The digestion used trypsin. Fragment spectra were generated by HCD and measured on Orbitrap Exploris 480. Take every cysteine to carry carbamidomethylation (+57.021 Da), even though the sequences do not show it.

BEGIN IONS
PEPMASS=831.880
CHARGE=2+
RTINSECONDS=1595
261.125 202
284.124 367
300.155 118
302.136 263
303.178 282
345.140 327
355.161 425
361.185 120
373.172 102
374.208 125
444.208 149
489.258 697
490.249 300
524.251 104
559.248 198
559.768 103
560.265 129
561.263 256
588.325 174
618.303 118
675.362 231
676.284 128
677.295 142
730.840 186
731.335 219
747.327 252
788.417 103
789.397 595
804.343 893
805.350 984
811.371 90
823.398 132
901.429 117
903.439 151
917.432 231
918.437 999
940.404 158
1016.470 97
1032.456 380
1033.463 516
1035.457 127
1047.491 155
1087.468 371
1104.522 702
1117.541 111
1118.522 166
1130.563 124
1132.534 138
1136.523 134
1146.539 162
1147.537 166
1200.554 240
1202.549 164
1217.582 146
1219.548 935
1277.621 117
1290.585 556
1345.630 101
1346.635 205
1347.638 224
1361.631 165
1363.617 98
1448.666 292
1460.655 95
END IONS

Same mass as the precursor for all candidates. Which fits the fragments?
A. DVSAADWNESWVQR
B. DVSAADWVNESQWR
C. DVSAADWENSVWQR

DVSAADWENSVWQR, listed as C. Count the b and y ions that match: 12 for A, 11 for B and 14 for C.

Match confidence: very high, 99%
Assignments: b3-H2O (284.12), b3 (302.14), y2 (303.18), int(SAAD) (345.14), b4-H2O (355.16), b4 (373.17), b5 (444.21), y3 (489.26), y4 (588.33), y5 (675.36), y6 (789.40), y7 (918.44), y8 (1104.52), y9 (1219.55), y10 (1290.59), y11 (1361.63), y12 (1448.67)
Likely also present: GATPPGSTYSDLQAIDIGADAEEGR [z=3] - y3 (361.19), y5 (561.26), y7 (747.33), y8 (804.34), y9 (917.43), y10 (1032.46)